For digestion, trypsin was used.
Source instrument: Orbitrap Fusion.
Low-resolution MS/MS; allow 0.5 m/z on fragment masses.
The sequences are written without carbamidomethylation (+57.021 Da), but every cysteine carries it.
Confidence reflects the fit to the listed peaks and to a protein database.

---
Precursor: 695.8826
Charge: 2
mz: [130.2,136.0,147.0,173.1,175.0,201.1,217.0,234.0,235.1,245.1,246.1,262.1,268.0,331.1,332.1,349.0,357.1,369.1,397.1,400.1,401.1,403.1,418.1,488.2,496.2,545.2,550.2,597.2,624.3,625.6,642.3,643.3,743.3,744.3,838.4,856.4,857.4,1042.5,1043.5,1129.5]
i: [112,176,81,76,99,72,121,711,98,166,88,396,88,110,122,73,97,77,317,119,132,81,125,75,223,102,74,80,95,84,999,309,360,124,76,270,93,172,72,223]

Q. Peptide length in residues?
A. Number of residues: 13.

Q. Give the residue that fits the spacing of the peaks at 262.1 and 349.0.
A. A residue mass of 87.0, that of serine (S), matches the observed gap of 86.9.

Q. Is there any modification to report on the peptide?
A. The answer is no.

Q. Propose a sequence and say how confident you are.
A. NFSSVLTPGLEVK [99%]

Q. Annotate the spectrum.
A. [(147.0, "y1"), (488.2, "y4"), (545.2, "y5"), (642.3, "y6"), (743.3, "y7"), (856.4, "y8"), (1042.5, "y10"), (1129.5, "y11"), (262.1, "b2"), (349.0, "b3"), (357.1, "y3-H2O"), (624.3, "y6-H2O"), (838.4, "y8-H2O"), (245.1, "b2-NH3"), (331.1, "b3-H2O"), (332.1, "b3-NH3"), (418.1, "b4-H2O"), (234.0, "a2"), (643.3, "y6 M+1"), (744.3, "y7 M+1"), (857.4, "y8 M+1"), (1043.5, "y10 M+1")]

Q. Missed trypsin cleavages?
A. None.

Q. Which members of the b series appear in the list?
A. b2 and b3.

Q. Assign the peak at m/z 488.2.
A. The ion y4 gives the peak at m/z 488.2; it corresponds to the last 4 residues (LEVK), charge 1+.

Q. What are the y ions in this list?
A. y1, y4, y5, y6, y7, y8, y10 and y11.